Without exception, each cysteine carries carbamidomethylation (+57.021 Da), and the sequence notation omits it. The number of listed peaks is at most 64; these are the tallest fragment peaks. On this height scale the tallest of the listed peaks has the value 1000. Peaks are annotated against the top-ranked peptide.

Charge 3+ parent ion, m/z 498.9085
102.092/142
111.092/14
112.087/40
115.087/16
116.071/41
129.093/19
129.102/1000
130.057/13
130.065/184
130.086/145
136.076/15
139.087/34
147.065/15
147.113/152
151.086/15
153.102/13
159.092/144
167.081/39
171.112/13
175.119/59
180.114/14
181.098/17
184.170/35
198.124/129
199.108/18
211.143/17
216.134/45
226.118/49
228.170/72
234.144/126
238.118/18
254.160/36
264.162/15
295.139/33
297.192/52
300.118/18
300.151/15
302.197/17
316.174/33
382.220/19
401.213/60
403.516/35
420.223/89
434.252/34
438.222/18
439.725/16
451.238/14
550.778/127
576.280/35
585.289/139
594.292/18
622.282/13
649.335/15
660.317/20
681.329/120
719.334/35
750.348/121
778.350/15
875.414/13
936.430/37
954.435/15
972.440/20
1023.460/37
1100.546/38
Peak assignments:
ion	m/z
y1	147.113
y2	234.144
y3	420.223
y5	622.282
y6	719.334
y7++	438.222
y9	1100.546
y9++	550.778
b2	228.170
y1-H2O	129.102
y1-NH3	130.086
y2-H2O	216.134
y10-H3PO4++	585.289
y11-H3PO4++	649.335
b2-NH3	211.143
b3-H3PO4	297.192
int. PSD	300.118
int. PQR	382.220
int. PQRPSD	681.329
imm R-NH3	112.087
imm W	159.092
Hits:
* VKS[+79.9663]PQRPSDWSK 0.99
Modified residues: phosphorylation on S3
Molecular formula: C62H100N19O22P
Calculated monoisotopic mass: 1493.7028 Da
Error: +0.6 ppm
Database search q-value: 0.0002
Source protein: Telomere-associated protein RIF1 (RIF1, Q5UIP0)
Residues: 780-791
Species: Homo sapiens
Precursor neutral mass: 1493.704 Da
Residues whose order the peaks leave open: V1-K2, P4-Q5, S8-D9

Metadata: The sample originates from Homo sapiens. Sample details: health: multiple myeloma; strain: MM.1S; extract: phosphopeptide enrichment (Fe3+-IMAC). Peptides were produced with trypsin as the protease. Fragmentation by HCD; spectra measured on Q Exactive Plus.